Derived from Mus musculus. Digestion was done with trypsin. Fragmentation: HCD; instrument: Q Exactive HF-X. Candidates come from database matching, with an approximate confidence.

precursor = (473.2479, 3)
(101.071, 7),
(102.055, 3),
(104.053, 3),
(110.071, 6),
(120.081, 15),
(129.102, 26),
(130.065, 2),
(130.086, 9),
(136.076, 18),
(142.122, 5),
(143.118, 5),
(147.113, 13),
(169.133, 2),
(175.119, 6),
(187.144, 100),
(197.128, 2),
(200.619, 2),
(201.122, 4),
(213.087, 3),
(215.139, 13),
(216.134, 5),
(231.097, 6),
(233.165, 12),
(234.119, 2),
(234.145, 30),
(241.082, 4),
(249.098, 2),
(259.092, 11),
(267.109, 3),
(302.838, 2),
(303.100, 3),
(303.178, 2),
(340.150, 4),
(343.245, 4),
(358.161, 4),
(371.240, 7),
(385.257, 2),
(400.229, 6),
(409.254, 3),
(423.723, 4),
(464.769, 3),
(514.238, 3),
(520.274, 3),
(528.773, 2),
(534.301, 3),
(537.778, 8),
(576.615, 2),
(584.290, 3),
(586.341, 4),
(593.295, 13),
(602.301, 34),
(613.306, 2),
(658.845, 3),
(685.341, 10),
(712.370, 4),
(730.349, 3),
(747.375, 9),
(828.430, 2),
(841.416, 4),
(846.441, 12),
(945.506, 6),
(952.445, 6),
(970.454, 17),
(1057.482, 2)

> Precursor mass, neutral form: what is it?
From (m/z − 1.00728) × 3 we get 1416.722 Da.

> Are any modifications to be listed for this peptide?
Negative.

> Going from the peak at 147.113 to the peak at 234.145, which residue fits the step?
Gap 87.032: serine (S), residue mass 87.032.

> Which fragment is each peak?
mz,ion
147.11,y1 +K
234.15,y2 +S
747.38,y7
846.44,y8 +V
423.72,y8(2+)
945.51,y9 +V
537.78,y10(2+) +E
602.30,y11(2+) +E
658.85,y12(2+) +I
215.14,b2 +TI
129.10,y1-18
130.09,y1-17
216.13,y2-18
730.35,y7-17
828.43,y8-18
528.77,y10-18(2+)
593.30,y11-18(2+)
197.13,b2-18
584.29,b11-17(2+)
187.14,a2
231.10,int EE-28
241.08,int EE-18
259.09,int EE
340.15,int EEV-18
358.16,int EEV
102.06,Imm-E

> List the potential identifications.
{"TIEEVVGRANDSK": "near certain"}

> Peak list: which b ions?
b2.